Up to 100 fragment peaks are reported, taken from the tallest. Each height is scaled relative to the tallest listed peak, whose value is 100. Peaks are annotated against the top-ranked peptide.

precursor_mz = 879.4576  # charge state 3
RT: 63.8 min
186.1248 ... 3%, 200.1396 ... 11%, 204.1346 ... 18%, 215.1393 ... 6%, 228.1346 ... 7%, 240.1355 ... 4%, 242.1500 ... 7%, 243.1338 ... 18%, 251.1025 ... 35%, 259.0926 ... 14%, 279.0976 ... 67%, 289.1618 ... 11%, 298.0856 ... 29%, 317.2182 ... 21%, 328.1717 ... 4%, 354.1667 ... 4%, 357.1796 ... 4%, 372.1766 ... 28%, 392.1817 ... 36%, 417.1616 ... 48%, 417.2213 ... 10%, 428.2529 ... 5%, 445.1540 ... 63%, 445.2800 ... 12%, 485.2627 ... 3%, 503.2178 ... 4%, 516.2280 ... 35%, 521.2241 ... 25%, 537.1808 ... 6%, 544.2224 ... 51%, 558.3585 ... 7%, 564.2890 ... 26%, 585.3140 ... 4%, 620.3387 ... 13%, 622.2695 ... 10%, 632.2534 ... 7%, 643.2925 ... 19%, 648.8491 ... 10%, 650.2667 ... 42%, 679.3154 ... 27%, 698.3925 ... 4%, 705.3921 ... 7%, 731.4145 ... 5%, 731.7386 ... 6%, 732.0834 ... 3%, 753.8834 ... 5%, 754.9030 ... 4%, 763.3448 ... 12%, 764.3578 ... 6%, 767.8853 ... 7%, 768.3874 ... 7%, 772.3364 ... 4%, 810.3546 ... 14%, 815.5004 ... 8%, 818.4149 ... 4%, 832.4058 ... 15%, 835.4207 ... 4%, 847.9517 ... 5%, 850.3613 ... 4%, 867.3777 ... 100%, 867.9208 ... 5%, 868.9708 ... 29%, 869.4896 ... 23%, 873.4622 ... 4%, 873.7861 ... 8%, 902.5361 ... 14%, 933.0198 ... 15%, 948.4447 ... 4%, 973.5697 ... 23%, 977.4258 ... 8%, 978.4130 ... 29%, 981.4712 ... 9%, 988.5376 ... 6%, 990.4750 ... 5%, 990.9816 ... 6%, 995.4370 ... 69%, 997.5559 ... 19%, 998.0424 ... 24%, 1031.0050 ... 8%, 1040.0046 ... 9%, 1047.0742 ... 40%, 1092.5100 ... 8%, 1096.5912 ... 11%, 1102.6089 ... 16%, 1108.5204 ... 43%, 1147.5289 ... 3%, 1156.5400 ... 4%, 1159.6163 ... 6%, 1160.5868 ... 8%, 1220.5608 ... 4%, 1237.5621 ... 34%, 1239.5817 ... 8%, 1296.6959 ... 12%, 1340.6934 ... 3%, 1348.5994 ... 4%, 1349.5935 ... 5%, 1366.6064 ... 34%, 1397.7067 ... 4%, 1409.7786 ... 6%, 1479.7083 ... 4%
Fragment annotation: 204.1346 y2, 317.2182 y3, 445.2800 y4, 558.3585 y5, 815.5004 y8, 902.5361 y9, 973.5697 y10, 1102.6089 y11, 620.3387 y12^2+, 1296.6959 y13, 648.8491 y13^2+, 1409.7786 y14, 705.3921 y14^2+, 868.9708 y17^2+, 933.0198 y18^2+, 997.5559 y19^2+, 1047.0742 y20^2+, 298.0856 b3, 445.1540 b4, 544.2224 b5, 643.2925 b6, 772.3364 b7, 1340.6934 b12, 1397.7067 b13, 767.8853 b14^2+, 832.4058 b15^2+, 867.9208 b16^2+, 990.4750 b19^2+, 1040.0046 b20^2+, 1160.5868 b22^2+, 186.1248 y2-18, 428.2529 y4-17, 988.5376 y19-18^2+, 981.4712 b19-18^2+, 1031.0050 b20-18^2+, 417.1616 a4, 516.2280 a5, 873.4622 parent-18^3+, 873.7861 parent-17^3+, 328.1717 int(PMV), 768.3874 b14^2+ iso1, 990.9816 b19^2+ iso1
Proposed sequence: C(pyrocam)GPFVVEKPMVIGHEASGTVIQLGK (70%)
Neutral mass: 2635.351 Da

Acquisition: Taxonomy: Psylliodes chrysocephalus. Sample conditions: material: whole body, adult females (pool of 4). Protease: trypsin. Spectra from Q Exactive, fragmentation method HCD.